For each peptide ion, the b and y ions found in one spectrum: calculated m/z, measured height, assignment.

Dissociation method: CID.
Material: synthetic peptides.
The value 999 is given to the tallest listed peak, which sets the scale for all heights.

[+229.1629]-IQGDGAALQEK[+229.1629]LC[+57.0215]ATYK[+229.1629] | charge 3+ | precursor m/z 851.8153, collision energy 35
343.254	127	b1
376.276	159	y1
471.313	127	b2
528.334	79	b3
539.339	127	y2
640.387	206	y3
643.361	904	b4
671.402	396	y7++
700.383	32	b5
711.424	206	y4
735.923	127	y8++
771.420	174	b6
785.454	491	b11++
799.952	301	y9++
841.996	174	b12++
842.457	285	b7
871.455	285	y5
892.013	63	y11++
922.011	95	b13++
927.532	79	y12++
955.541	999	b8
957.530	301	b14++
984.539	159	y6
1008.053	174	b15++
1013.556	32	y14++
1042.067	301	y15++
1083.600	63	b9
1089.585	159	b16++
1106.096	238	y16++
1212.642	159	b10
1341.797	48	y7
1470.839	32	y8
1598.898	16	y9
1682.984	16	b12

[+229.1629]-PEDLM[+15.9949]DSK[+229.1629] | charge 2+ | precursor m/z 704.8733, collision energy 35
376.276	70	y1
456.266	130	b2
463.308	999	y2
571.292	789	b3
578.335	50	y3
684.377	100	b4
725.370	20	y4
831.412	20	b5
838.454	370	y5
946.439	549	b6
953.481	80	y6
1033.471	20	b7

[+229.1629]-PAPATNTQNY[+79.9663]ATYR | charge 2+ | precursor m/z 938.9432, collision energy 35
327.223	20	b1
338.182	20	y2
398.260	879	b2
439.230	60	y3
495.313	20	b3
498.203	60	y7++
510.267	70	y4
548.727	110	y8++
566.350	300	b4
656.272	50	y10++
667.398	180	b5
691.790	100	y11++
740.317	200	y12++
753.297	250	y5
781.441	370	b6
867.340	809	y6
882.488	659	b7
995.398	40	y7
1010.547	80	b8
1096.446	290	y8
1124.590	190	b9
1210.489	190	y9
1311.536	140	y10
1367.619	90	b10
1382.574	190	y11
1438.656	80	b11
1479.626	999	y12
1539.704	60	b12
1550.664	120	y13
1702.768	210	b13

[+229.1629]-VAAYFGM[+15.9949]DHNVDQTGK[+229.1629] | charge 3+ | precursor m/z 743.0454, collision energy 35
329.239	118	b1
376.276	235	y1
400.276	59	b2
433.297	294	y2
471.313	118	b3
534.345	411	y3
564.304	235	y8++
619.297	353	b9++
621.817	176	y9++
634.376	470	b4
662.403	764	y4
676.319	881	b10++
695.335	176	y10++
723.846	59	y11++
725.853	764	b11++
777.430	823	y5
781.445	118	b5
783.366	999	b12++
797.380	59	y12++
838.466	176	b6
847.396	235	b13++
876.499	353	y6
878.912	118	y13++
897.920	118	b14++
914.430	59	y14++
926.430	118	b15++
949.949	235	y15++
985.501	353	b7
990.542	353	y7
1100.528	176	b8
1237.587	59	b9